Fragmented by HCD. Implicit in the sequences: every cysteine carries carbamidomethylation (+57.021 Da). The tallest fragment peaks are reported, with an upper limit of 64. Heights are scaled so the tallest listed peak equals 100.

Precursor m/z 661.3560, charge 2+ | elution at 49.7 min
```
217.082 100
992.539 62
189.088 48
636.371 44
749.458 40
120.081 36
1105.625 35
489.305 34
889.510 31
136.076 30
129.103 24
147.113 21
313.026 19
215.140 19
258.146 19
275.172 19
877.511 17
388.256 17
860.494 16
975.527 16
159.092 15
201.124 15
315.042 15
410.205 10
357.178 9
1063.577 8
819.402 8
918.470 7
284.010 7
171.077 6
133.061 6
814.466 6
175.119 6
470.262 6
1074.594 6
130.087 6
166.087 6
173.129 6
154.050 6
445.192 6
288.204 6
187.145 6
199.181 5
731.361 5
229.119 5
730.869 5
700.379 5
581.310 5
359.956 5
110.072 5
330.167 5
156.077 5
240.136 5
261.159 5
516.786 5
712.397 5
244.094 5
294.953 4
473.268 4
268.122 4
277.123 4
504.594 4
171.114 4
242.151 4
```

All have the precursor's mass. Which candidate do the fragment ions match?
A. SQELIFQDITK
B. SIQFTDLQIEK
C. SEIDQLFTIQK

The answer is C. A count of matched b and y ions gives 1 for A, 2 for B and 12 for C.

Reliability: firm, 99%
Annotation: 120.081 [immonium F]; 129.103 [y1-H2O]; 130.087 [y1-NH3]; 147.113 [y1]; 187.145 [internal-TI-CO]; 189.088 [a2]; 201.124 [internal-ID-CO]; 215.140 [internal-TI]; 217.082 [b2]; 229.119 [internal-ID]; 242.151 [internal-QL]; 244.094 [internal-DQ]; 258.146 [y2-NH3]; 261.159 [internal-LF]; 275.172 [y2]; 330.167 [b3]; 357.178 [internal-IDQ]; 388.256 [y3]; 445.192 [b4]; 470.262 [internal-IDQL]; 489.305 [y4]; 636.371 [y5]; 749.458 [y6]; 860.494 [y7-NH3]; 877.511 [y7]; 975.527 [y8-NH3]; 992.539 [y8]; 1105.625 [y9]